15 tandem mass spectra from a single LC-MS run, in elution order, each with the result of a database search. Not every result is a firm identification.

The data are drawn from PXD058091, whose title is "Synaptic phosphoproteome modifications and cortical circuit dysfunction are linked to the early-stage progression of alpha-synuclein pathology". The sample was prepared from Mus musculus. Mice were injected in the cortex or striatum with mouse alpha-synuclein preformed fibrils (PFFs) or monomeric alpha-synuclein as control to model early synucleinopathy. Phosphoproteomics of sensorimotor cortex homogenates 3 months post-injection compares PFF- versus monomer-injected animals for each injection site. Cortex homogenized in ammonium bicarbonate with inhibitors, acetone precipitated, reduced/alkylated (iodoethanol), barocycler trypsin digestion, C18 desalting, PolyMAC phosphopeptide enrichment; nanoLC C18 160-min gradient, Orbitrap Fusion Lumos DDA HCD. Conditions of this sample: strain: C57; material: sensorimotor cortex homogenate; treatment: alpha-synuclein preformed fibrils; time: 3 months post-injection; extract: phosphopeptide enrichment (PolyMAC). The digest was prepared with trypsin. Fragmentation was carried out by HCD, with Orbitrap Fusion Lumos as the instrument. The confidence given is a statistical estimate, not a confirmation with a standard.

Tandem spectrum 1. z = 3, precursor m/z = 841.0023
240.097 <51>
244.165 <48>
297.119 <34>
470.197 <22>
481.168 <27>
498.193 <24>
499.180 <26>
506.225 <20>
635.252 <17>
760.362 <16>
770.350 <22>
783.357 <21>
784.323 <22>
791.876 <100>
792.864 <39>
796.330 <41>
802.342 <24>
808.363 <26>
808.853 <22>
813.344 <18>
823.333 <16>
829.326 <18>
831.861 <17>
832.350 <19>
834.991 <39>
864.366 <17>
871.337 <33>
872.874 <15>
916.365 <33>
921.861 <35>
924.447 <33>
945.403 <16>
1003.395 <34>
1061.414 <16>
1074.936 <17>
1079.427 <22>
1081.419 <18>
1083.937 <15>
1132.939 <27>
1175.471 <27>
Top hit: QQGSDYTSTSEEEYGSHHSS[Phospho]PK [0.75] / QQGSDYTSTSEEEYGSHHS[Phospho]SPK [0.05] / QQGSDYTSTSEEEYGS[Phospho]HHSSPK [0.05]
Measured neutral mass: 2519.985 Da
Peak assignments for the first candidate:
| m/z | ion |
|---|---|
| 240.097 | b2-NH3 |
| 244.165 | y2 |
| 297.119 | b3-NH3 |
| 481.168 | y4-NH3 |
| 498.193 | y4 |
| 499.180 | b5-NH3 |
| 635.252 | y5 |
| 834.991 | parent-H2O^3 |
| 871.337 | y15^2 |
| 872.874 | y16-H3PO4^2 |
| 916.365 | y8 |
| 921.861 | y16^2 |
| 1003.395 | y17^2 |
| 1061.414 | y9-H2O |
| 1079.427 | y9 |
| 1083.937 | y20-H3PO4^2 |
| 1132.939 | y20^2 |

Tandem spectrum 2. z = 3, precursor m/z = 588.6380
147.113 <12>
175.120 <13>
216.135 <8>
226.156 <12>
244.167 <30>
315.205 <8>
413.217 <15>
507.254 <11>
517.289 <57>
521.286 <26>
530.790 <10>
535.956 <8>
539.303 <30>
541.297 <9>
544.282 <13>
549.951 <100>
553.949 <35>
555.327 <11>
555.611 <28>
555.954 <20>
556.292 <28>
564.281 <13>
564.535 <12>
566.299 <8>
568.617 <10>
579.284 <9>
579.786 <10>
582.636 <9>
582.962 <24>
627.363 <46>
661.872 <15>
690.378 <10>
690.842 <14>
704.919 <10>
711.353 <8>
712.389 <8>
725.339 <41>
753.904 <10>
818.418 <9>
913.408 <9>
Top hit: KNTS[Phospho]PPSSDKTIIAPK [0.90]
Theoretical neutral mass: 1762.8866 Da
Error: +3.1 ppm
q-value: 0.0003
Measured neutral mass: 1762.892 Da
Peak assignments:
| m/z | ion |
|---|---|
| 147.113 | y1 |
| 226.156 | y2-H2O |
| 244.167 | y2 |
| 315.205 | y3 |
| 413.217 | b4-H3PO4 |
| 582.636 | parent-H2O^3 |
| 582.962 | parent-NH3^3 |
| 627.363 | y12^2 |
| 661.872 | y13-H3PO4^2 |
| 712.389 | y14-H3PO4^2 |
| 818.418 | y15^2 |

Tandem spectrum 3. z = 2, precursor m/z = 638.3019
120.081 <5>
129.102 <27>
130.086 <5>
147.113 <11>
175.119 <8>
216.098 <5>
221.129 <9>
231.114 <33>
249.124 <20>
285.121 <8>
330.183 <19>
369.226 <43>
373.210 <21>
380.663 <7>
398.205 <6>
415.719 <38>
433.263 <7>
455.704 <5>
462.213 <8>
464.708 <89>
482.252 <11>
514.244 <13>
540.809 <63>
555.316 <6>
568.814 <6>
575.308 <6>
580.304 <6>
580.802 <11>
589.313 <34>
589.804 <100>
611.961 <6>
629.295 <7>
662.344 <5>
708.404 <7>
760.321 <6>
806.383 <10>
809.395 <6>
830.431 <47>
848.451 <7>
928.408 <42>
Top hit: FTVPASHS[Phospho]PPR [0.90] / FTVPAS[Phospho]HSPPR [0.10]
Theoretical neutral mass: 1274.5809 Da
Error: +6.5 ppm
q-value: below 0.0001
Measured neutral mass: 1274.589 Da
Peak assignments for the first candidate:
| m/z | ion |
|---|---|
| 120.081 | Imm-F |
| 175.119 | y1 |
| 221.129 | a2 |
| 231.114 | b2-H2O |
| 249.124 | b2 |
| 330.183 | b3-H2O |
| 369.226 | y3 |
| 380.663 | y6^2 |
| 415.719 | y8-H3PO4^2 |
| 455.704 | y8-H2O^2 |
| 464.708 | y8^2 |
| 514.244 | y9^2 |
| 575.308 | y5-H3PO4 |
| 589.313 | parent-H3PO4^2 |
| 629.295 | parent-H2O^2 |
| 662.344 | y6-H3PO4 |
| 760.321 | y6 |
| 809.395 | b8-H3PO4 |
| 830.431 | y8-H3PO4 |
| 928.408 | y8 |

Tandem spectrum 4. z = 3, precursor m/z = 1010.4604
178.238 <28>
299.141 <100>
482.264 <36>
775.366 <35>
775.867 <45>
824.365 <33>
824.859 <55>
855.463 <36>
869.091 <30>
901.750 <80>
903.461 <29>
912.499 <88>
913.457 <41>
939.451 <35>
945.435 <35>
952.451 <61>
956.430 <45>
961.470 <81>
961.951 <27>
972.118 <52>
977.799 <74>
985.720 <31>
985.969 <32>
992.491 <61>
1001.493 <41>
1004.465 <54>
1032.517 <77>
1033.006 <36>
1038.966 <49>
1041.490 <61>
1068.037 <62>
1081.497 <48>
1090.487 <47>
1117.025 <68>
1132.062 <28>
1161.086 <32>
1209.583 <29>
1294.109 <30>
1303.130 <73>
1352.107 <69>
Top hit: YYGGGGGGGAAGGGSPGDKAEGRAS[Phospho]PLYATYK [0.90]
Theoretical neutral mass: 3028.3352 Da
Error: +8.0 ppm
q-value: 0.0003
Measured neutral mass: 3028.359 Da
Peak assignments:
| m/z | ion |
|---|---|
| 299.141 | a2 |
| 482.264 | y4 |
| 855.463 | y7 |
| 901.750 | y30^3 |
| 903.461 | y17-H3PO4^2 |
| 952.451 | y17^2 |
| 977.799 | parent-H3PO4^3 |
| 1004.465 | b24^2 |
| 1032.517 | y21-H3PO4^2 |
| 1038.966 | b25-H3PO4^2 |
| 1068.037 | y22-H3PO4^2 |
| 1081.497 | y21^2 |
| 1117.025 | y22^2 |
| 1132.062 | y24-H3PO4^2 |
| 1303.130 | y30-H3PO4^2 |
| 1352.107 | y30^2 |

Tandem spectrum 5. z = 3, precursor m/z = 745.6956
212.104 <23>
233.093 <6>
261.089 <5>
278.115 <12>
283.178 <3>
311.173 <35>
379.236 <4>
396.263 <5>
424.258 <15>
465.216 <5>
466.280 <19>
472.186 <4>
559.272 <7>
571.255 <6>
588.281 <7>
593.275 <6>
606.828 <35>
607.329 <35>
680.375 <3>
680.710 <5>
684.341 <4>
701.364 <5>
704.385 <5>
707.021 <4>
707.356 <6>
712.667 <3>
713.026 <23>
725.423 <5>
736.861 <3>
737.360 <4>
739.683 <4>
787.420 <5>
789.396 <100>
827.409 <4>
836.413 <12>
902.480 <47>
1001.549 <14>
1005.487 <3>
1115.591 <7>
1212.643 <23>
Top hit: KPLS[Phospho]VSPSTDGLRSPS[Phospho]PPPR [0.20] / KPLSVS[Phospho]PSTDGLRSPS[Phospho]PPPR [0.15] / KPLSVSPSTDGLRS[Phospho]PS[Phospho]PPPR [0.10] / KPLSVSPS[Phospho]TDGLRSPS[Phospho]PPPR [0.05] / something else [0.50]
Measured neutral mass: 2234.065 Da
Peak assignments for the first candidate:
| m/z | ion |
|---|---|
| 466.280 | y4 |
| 588.281 | b5-NH3 |
| 704.385 | b14-H3PO4^2 |
| 713.026 | parent-H3PO4^3 |
| 739.683 | parent-H2O^3 |
| 789.396 | b7 |
| 836.413 | b16-H3PO4^2 |
Further peaks fit a co-eluting peptide: YNPNVLPVQC[Carbamidomethyl]TGK, charge 2, m/z 745.38; its peaks: b2 278.115, y4 465.216, y5 593.275, b6 701.364, y8 902.480, y9 1001.549, y10 1115.591, y11 1212.643

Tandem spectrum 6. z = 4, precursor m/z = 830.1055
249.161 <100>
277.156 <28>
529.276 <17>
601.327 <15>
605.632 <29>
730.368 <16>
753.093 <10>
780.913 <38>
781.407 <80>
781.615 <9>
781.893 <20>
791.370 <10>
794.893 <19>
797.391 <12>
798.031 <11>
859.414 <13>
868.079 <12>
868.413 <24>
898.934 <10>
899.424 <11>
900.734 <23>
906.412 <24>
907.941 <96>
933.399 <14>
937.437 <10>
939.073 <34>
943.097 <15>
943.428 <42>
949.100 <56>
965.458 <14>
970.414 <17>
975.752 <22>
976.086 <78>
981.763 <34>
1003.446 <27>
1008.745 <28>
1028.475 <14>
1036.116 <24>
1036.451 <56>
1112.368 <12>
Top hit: LYQDTRGS[Phospho]YGS[Phospho]DPEEEEYRQQLAAHSK [0.50] / LYQDT[Phospho]RGSYGS[Phospho]DPEEEEYRQQLAAHSK [0.20] / LYQDTRGSY[Phospho]GS[Phospho]DPEEEEYRQQLAAHSK [0.05] / LYQDT[Phospho]RGS[Phospho]YGSDPEEEEYRQQLAAHSK [0.05] / something else [0.20]
Measured neutral mass: 3316.393 Da
Peak assignments for the first candidate:
| m/z | ion |
|---|---|
| 249.161 | a2 |
| 277.156 | b2 |
| 601.327 | y10^2 |
| 605.632 | y15^3 |
| 730.368 | y12^2 |
| 794.893 | y13^2 |
| 859.414 | y14^2 |
| 898.934 | y15-H2O^2 |
| 899.424 | y15-NH3^2 |
| 907.941 | y15^2 |
| 933.399 | y23^3 |
| 965.458 | y16^2 |
| 1028.475 | y18-H3PO4^2 |

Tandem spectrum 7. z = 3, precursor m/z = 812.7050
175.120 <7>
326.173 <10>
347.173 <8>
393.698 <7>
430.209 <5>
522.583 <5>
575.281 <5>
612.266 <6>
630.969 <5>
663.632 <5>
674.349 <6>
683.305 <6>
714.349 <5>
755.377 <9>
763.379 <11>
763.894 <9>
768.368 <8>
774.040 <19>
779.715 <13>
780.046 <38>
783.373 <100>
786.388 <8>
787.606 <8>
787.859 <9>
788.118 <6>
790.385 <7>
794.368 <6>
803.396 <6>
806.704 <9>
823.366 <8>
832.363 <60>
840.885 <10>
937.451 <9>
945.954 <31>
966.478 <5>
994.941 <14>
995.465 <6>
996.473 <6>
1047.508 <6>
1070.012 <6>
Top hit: QAFTPIDPPSGSADVS[Phospho]PAGDRDR [0.60] / QAFTPIDPPS[Phospho]GSADVSPAGDRDR [0.15] / QAFTPIDPPSGS[Phospho]ADVSPAGDRDR [0.15]
Measured neutral mass: 2435.093 Da
Peak assignments for the first candidate:
| m/z | ion |
|---|---|
| 175.120 | y1 |
| 326.173 | PID internal |
| 347.173 | b3 |
| 393.698 | y7^2 |
| 430.209 | b4-H2O |
| 755.377 | b7-H2O |
| 780.046 | parent-H3PO4^3 |
| 783.373 | y16-H3PO4^2 |
| 786.388 | y7 |
| 806.704 | parent-H2O^3 |
| 832.363 | y16^2 |
| 840.885 | y17-H3PO4^2 |
| 945.954 | y19-H3PO4^2 |
| 994.941 | y19^2 |
| 996.473 | y20-H3PO4^2 |
| 1070.012 | y21-H3PO4^2 |

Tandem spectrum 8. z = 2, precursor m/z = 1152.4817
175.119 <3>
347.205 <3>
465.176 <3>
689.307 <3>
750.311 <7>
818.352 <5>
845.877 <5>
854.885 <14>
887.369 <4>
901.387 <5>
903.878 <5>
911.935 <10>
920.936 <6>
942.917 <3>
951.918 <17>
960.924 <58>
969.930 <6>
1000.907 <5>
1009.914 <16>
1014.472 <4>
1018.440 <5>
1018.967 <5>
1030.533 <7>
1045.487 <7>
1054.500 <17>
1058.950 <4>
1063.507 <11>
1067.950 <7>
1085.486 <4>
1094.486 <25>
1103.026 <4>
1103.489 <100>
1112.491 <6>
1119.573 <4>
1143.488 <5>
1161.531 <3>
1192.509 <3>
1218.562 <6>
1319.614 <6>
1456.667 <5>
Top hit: VADPDHDHTGFLT[Phospho]EY[Phospho]VATR [0.95]
Theoretical neutral mass: 2302.9297 Da
Error: +8.3 ppm
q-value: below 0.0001
Measured neutral mass: 2302.949 Da
Peak assignments:
| m/z | ion |
|---|---|
| 175.119 | y1 |
| 347.205 | y3 |
| 465.176 | DPDH internal |
| 689.307 | y5 |
| 750.311 | b7 |
| 818.352 | y6 |
| 854.885 | y14-H3PO4^2 |
| 887.369 | b8 |
| 901.387 | y7-H3PO4 |
| 903.878 | y14^2 |
| 960.924 | y16-H3PO4^2 |
| 1000.907 | y16-H2O^2 |
| 1009.914 | y16^2 |
| 1014.472 | y8-H3PO4 |
| 1018.440 | y17-H3PO4^2 |
| 1103.489 | parent-H3PO4^2 |
| 1143.488 | parent-H2O^2 |
| 1161.531 | y9-H3PO4 |
| 1192.509 | b11 |
| 1218.562 | y10-H3PO4 |
| 1319.614 | y11-H3PO4 |
| 1456.667 | y12-H3PO4 |

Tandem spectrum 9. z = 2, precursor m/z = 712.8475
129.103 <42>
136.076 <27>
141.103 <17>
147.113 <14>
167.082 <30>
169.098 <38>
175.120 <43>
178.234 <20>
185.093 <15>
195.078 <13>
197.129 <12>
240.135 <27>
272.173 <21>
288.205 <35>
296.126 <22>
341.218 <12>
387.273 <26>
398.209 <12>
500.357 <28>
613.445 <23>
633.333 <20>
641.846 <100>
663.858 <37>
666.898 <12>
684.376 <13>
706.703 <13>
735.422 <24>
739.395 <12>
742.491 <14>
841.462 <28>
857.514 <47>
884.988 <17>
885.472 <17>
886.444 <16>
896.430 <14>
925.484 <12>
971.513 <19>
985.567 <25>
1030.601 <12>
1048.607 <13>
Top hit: TS[Phospho]GNQDEILVIR [0.70] / T[Phospho]SGNQDEILVIR [0.25]
Measured neutral mass: 1423.680 Da
Peak assignments for the first candidate:
| m/z | ion |
|---|---|
| 175.120 | y1 |
| 288.205 | y2 |
| 387.273 | y3 |
| 500.357 | y4 |
| 613.445 | y5 |
| 663.858 | parent-H3PO4^2 |
| 742.491 | y6 |
| 857.514 | y7 |
| 985.567 | y8 |

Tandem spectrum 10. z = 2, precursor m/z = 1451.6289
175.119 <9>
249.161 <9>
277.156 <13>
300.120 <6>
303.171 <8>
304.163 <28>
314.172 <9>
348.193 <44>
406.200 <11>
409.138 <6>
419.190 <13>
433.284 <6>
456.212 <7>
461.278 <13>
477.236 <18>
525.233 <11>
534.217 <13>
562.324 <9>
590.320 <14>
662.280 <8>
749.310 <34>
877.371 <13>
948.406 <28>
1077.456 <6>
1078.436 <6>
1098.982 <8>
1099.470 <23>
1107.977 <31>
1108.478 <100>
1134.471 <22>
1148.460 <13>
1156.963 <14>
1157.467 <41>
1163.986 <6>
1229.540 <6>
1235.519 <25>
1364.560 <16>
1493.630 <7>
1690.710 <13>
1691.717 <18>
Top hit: ALYLEPSDGVS[Phospho]PTQETGEAQSQDDER [0.85] / ALYLEPS[Phospho]DGVSPTQETGEAQSQDDER [0.15]
Theoretical neutral mass: 2901.2189 Da
Error: +8.4 ppm
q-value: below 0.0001
Measured neutral mass: 2901.243 Da
Peak assignments for the first candidate:
| m/z | ion |
|---|---|
| 175.119 | y1 |
| 249.161 | LY-CO internal |
| 277.156 | LY internal |
| 300.120 | PSD internal |
| 304.163 | y2 |
| 348.193 | b3 |
| 406.200 | YLE internal |
| 419.190 | y3 |
| 433.284 | a4 |
| 456.212 | PTQE internal |
| 461.278 | b4 |
| 534.217 | y4 |
| 562.324 | a5 |
| 590.320 | b5 |
| 662.280 | y5 |
| 749.310 | y6 |
| 877.371 | y7 |
| 948.406 | y8 |
| 1077.456 | y9 |
| 1107.977 | y21-H3PO4^2 |
| 1134.471 | y10 |
| 1148.460 | y21-NH3^2 |
| 1156.963 | y21^2 |
| 1235.519 | y11 |
| 1364.560 | y12 |
| 1690.710 | y15 |
| 1691.717 | y15 iso1 |

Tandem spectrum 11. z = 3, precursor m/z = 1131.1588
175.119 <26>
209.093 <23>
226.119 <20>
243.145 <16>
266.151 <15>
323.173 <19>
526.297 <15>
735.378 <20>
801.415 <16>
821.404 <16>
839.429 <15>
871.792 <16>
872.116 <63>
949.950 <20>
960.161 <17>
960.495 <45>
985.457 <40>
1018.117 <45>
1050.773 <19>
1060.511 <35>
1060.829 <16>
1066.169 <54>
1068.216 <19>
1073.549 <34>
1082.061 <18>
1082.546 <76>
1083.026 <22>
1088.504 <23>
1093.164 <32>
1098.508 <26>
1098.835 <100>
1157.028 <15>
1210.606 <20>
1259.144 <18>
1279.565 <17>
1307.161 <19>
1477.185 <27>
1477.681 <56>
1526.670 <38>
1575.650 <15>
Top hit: NKPSVLEDS[Phospho]S[Phospho]FEGAEGDRPEVTESINPGDR [0.40] / NKPS[Phospho]VLEDS[Phospho]SFEGAEGDRPEVTESINPGDR [0.10] / NKPS[Phospho]VLEDSS[Phospho]FEGAEGDRPEVTESINPGDR [0.10] / something else [0.40]
Measured neutral mass: 3390.455 Da
Peak assignments for the first candidate:
| m/z | ion |
|---|---|
| 175.119 | y1 |
| 226.119 | b2-NH3 |
| 243.145 | b2 |
| 323.173 | b3-NH3 |
| 526.297 | b5 |
| 735.378 | y13^2 |
| 821.404 | y15^2 |
| 949.950 | y18^2 |
| 1098.508 | parent-H3PO4^3 |

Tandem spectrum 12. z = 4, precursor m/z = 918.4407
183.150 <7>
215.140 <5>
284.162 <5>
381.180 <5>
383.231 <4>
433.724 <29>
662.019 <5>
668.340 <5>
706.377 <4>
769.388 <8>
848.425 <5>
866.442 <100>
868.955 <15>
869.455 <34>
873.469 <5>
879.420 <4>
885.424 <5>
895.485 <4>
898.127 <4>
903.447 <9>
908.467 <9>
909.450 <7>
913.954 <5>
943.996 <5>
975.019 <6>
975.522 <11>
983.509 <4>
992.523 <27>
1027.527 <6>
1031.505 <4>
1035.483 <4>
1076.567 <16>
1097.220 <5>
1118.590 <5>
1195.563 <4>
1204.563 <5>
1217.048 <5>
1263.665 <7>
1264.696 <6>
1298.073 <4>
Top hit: ITSVSTGNLC[Carbamidomethyl]TEEQS[Phospho]PPPRPEAYPIPTQTYTR [0.85] / something else [0.15]
Theoretical neutral mass: 3669.7022 Da
Error: +8.6 ppm
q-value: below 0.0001
Measured neutral mass: 3669.734 Da
Peak assignments:
| m/z | ion |
|---|---|
| 215.140 | b2 |
| 284.162 | b3-H2O |
| 383.231 | b4-H2O |
| 433.724 | y7^2 |
| 662.019 | y17^3 |
| 668.340 | y5 |
| 769.388 | y6 |
| 848.425 | y7-H2O |
| 866.442 | y7 |
| 873.469 | b9 |
| 943.996 | y16^2 |
| 983.509 | y17-H2O^2 |
| 992.523 | y17^2 |
| 1195.563 | y20-H2O^2 |
| 1204.563 | y20^2 |
| 1298.073 | b23^2 |

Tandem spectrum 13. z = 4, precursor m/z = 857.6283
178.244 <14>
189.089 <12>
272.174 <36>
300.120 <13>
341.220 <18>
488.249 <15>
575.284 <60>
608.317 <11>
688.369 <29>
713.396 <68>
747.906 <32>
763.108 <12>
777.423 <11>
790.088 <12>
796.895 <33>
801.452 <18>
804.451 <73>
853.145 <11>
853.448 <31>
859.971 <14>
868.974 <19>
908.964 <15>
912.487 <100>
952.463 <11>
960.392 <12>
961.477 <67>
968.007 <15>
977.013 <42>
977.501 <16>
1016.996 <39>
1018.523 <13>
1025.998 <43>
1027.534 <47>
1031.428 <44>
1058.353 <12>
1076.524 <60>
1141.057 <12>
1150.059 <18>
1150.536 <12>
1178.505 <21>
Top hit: STEES[Phospho]LSEDAFTESELS[Phospho]PIREELLSSEPR [0.50] / STEESLS[Phospho]EDAFTESELS[Phospho]PIREELLSSEPR [0.30] / S[Phospho]TEESLSEDAFTESELS[Phospho]PIREELLSSEPR [0.15]
Measured neutral mass: 3426.484 Da
Peak assignments for the first candidate:
| m/z | ion |
|---|---|
| 189.089 | b2 |
| 272.174 | y2 |
| 300.120 | b3-H2O |
| 488.249 | y4 |
| 575.284 | y5 |
| 688.369 | y6 |
| 713.396 | y12^2 |
| 747.906 | y13-H3PO4^2 |
| 796.895 | y13^2 |
| 801.452 | y7 |
| 804.451 | y14-H3PO4^2 |
| 868.974 | y15-H3PO4^2 |
| 908.964 | y15-H2O^2 |
| 912.487 | y8-H2O |
| 952.463 | y16-H2O^2 |
| 960.392 | b9-H3PO4 |
| 961.477 | y16^2 |
| 977.013 | y17-H3PO4^2 |
| 1016.996 | y17-H2O^2 |
| 1025.998 | y17^2 |
| 1027.534 | y18-H3PO4^2 |
| 1031.428 | b10-H3PO4 |
| 1076.524 | y18^2 |
| 1141.057 | y19-H2O^2 |
| 1150.059 | y19^2 |
| 1178.505 | b11-H3PO4 |

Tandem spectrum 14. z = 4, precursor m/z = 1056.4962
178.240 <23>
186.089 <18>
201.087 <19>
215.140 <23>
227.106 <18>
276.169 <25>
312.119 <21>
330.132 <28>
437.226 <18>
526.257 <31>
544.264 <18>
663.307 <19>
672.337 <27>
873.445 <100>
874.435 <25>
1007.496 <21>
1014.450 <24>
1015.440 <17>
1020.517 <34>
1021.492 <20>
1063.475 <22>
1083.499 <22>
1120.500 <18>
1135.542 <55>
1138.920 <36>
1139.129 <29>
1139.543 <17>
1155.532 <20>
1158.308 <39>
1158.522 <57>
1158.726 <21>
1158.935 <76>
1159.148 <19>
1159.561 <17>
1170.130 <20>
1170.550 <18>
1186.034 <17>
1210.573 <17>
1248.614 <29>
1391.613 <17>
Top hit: NAGFTSALLES[Phospho]PQRGSESSELEFLENTLDFPLSQGDTR [0.25] / NAGFTS[Phospho]ALLESPQRGSESSELEFLENTLDFPLSQGDTR [0.15] / NAGFT[Phospho]SALLESPQRGSESSELEFLENTLDFPLSQGDTR [0.05] / something else [0.55]
Measured neutral mass: 4221.956 Da
Peak assignments for the first candidate:
| m/z | ion |
|---|---|
| 186.089 | b2 |
| 276.169 | y2 |
| 437.226 | y8^2 |
| 663.307 | y6 |
| 873.445 | y8 |
| 1020.517 | y9 |
| 1135.542 | y10 |
| 1186.034 | b22^2 |
| 1210.573 | b23-H3PO4^2 |
| 1248.614 | y11 |

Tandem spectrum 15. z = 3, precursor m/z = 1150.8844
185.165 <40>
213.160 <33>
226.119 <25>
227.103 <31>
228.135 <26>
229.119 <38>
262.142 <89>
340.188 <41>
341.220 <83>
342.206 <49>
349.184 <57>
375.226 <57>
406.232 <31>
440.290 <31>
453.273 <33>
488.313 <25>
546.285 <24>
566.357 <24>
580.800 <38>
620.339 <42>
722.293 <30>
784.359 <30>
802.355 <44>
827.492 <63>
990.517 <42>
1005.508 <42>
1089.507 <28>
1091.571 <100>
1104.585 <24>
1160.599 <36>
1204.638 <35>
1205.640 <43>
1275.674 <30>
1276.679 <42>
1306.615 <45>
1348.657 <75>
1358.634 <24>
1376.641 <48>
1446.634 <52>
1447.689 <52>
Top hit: DLLYAQGLGDITDMTNALVGMS[Phospho]PSSSLSALSSR [0.60] / something else [0.40]
Measured neutral mass: 3449.631 Da
Peak assignments:
| m/z | ion |
|---|---|
| 228.135 | GLG internal |
| 229.119 | b2 |
| 341.220 | ALVG internal |
| 342.206 | b3 |
| 349.184 | y3 |
| 546.285 | y11^2 |
| 580.800 | y12-H3PO4^2 |
| 620.339 | y6 |
| 1091.571 | y11 |
| 1160.599 | y12-H3PO4 |
| 1348.657 | y14-H3PO4 |
| 1446.634 | y14 |